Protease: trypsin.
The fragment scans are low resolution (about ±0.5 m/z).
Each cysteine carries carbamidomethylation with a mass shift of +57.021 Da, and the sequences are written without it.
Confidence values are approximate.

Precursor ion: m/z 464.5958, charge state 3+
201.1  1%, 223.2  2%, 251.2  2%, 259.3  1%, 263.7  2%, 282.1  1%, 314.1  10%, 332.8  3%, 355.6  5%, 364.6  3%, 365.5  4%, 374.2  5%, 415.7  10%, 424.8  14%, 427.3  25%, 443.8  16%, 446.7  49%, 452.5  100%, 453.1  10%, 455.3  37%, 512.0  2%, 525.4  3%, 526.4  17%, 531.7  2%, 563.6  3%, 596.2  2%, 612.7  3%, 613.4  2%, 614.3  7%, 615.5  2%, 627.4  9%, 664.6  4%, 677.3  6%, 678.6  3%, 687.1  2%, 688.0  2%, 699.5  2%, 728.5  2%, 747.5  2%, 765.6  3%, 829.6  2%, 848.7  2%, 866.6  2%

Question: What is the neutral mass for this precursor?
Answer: It is 1390.766 Da, since (m/z − 1.00728) × 3 gives that value.

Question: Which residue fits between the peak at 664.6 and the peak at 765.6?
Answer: With a residue mass of 101.0, threonine (T) matches the gap of 101.0.

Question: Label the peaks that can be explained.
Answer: 427.3 [y4] | 526.4 [y5 +V] | 263.7 [y5 2+] | 627.4 [y6 +T] | 314.1 [y6 2+] | 728.5 [y7 +T] | 415.7 [y8 2+ +T] | 563.6 [b5] | 664.6 [b6 +T] | 332.8 [b6 2+] | 765.6 [b7 +T] | 866.6 [b8 +T] | 848.7 [b8-H2O] | 424.8 [b8-H2O 2+]

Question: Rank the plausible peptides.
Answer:
#1 QLHALTTTVGQSK(+8): confident, 99%

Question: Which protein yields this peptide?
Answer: HesA/MoeB(Molybdopterin biosynthesis)/ThiF family protein (NWMN_1530, A0A0H3K8V9), residues 65 to 77.